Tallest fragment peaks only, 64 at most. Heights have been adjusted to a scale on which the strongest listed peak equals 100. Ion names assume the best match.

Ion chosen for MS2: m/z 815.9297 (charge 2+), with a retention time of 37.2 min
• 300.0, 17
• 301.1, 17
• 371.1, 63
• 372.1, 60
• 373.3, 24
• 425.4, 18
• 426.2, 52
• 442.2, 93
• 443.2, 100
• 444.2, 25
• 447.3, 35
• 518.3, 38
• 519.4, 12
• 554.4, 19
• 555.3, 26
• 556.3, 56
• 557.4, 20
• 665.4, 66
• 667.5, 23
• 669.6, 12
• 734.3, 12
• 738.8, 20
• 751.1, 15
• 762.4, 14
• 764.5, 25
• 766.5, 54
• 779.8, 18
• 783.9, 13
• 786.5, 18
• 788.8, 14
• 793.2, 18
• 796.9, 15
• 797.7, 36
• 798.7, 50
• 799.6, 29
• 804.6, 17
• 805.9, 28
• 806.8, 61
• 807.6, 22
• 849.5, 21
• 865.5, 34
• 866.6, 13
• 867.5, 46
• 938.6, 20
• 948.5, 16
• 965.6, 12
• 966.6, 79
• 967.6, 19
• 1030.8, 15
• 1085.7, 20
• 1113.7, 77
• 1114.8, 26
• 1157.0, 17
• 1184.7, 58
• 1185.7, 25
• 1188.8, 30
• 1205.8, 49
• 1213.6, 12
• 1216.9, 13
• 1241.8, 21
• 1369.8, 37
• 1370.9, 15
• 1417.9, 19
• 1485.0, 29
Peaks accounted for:
| m/z | ion |
|---|---|
| 447.3 | y4 |
| 518.3 | y5 +A |
| 665.4 | y6 +F |
| 764.5 | y7 +V |
| 865.5 | y8 +T |
| 1205.8 | y11 +QLV |
| 1417.9 | y13 +PD |
| 426.2 | b3 +[Carbamidomethyl]-RPD |
| 554.4 | b4 +Q |
| 667.5 | b5 +L |
| 766.5 | b6 +V |
| 867.5 | b7 +T |
| 966.6 | b8 +V |
| 1113.7 | b9 +F |
| 1184.7 | b10 +A |
| 1241.8 | b11 +G |
| 1369.8 | b12 +Q |
| 849.5 | b7-H2O |
| 948.5 | b8-H2O |
| 938.6 | a8 |
| 1085.7 | a9 |
| 806.8 | p-H2O++ |
| 519.4 | y5 isotope |
| 866.6 | y8 isotope |
| 967.6 | b8 isotope |
| 1114.8 | b9 isotope |
| 1185.7 | b10 isotope |
| 1370.9 | b12 isotope |
Suggested sequence: [Carbamidomethyl]-RPDQLVTVFAGQDK (confidence 0.75); RPD[Carbamidomethyl]QLVTVFAGQDK (confidence 0.10); something unlisted (confidence 0.15)
These differ only in where the modification sits.
Precursor neutral mass: 1629.845 Da

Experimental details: Sample organism: Bacillus subtilis subsp. subtilis str. 168. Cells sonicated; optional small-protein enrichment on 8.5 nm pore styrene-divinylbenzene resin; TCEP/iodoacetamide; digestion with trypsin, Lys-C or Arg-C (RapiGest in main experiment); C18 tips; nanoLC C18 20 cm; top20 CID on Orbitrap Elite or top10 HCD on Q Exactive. Sample conditions: strain: 168 trp+; material: cells (intracellular proteins); extract: Lys-C digest; method: LTQ Orbitrap Elite, CID. Protease: trypsin. Note that fragmentation was by CID. Expect fragment mass errors of up to 0.5 m/z.